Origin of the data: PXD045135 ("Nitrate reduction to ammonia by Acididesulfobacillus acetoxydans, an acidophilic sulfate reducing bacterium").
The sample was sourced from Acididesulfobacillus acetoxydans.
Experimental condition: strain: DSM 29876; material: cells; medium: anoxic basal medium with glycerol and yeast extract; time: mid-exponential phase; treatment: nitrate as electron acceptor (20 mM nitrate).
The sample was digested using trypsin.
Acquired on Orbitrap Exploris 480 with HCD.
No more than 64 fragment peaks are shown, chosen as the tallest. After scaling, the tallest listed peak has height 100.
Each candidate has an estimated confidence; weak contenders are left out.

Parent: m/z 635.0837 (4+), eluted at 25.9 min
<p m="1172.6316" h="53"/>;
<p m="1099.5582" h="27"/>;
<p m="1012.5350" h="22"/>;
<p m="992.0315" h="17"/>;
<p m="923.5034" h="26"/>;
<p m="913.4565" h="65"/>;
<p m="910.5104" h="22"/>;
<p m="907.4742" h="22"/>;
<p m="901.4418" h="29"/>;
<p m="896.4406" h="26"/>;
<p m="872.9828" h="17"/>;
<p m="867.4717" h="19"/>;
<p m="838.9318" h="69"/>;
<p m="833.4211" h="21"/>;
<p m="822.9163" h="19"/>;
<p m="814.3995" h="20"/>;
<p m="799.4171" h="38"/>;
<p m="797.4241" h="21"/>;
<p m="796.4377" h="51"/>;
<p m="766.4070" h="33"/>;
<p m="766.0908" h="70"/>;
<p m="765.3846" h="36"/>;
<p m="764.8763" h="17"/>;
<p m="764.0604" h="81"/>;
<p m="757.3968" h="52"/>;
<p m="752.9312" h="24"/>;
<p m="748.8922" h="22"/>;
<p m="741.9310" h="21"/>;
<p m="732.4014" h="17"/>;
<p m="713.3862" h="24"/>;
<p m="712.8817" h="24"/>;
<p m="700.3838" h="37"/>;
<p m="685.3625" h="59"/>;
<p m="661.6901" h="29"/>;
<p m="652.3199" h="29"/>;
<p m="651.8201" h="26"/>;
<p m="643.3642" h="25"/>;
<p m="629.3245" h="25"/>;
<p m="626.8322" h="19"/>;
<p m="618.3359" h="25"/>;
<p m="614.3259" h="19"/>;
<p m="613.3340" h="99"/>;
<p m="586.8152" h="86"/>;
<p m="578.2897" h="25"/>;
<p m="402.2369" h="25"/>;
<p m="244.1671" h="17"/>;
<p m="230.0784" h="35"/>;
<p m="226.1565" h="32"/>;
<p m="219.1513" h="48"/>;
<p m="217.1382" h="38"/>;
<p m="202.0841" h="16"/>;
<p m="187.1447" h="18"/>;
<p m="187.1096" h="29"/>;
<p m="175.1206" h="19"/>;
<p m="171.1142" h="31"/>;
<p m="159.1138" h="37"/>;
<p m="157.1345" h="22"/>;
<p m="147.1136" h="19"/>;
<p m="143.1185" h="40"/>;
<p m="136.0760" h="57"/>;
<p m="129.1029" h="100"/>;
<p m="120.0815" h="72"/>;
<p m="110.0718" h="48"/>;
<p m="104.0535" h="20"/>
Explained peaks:
- 110.0718: H immonium
- 120.0815: F immonium
- 136.0760: Y immonium
- 175.1206: y1
- 578.2897: b10++
- 618.3359: y11++
- 651.8201: b11++
- 652.3199: b11++ M+1
- 685.3625: y6
- 748.8922: y13++
- 764.8763: b13++
- 796.4377: y7-NH3
- 814.3995: b14++
- 833.4211: b7
- 910.5104: y8
Potential peptides:
* RGEDLVYHANFPEVPKPQDLGR (90%)
Elemental formula: C113H173N33O34 | Calculated mass: 2536.2823 Da | Intensity explained: 23% | Backbone bonds with an ion: 8 of 21 | From protein: Glutamate synthase large subunit-like protein (DEACI_3486, A0A8S0Y4J8) | Organism: Acididesulfobacillus acetoxydans | Order not fixed by the main ion series: R1-Y7, H8-A9, P12-E13, P15-K16, P17-G21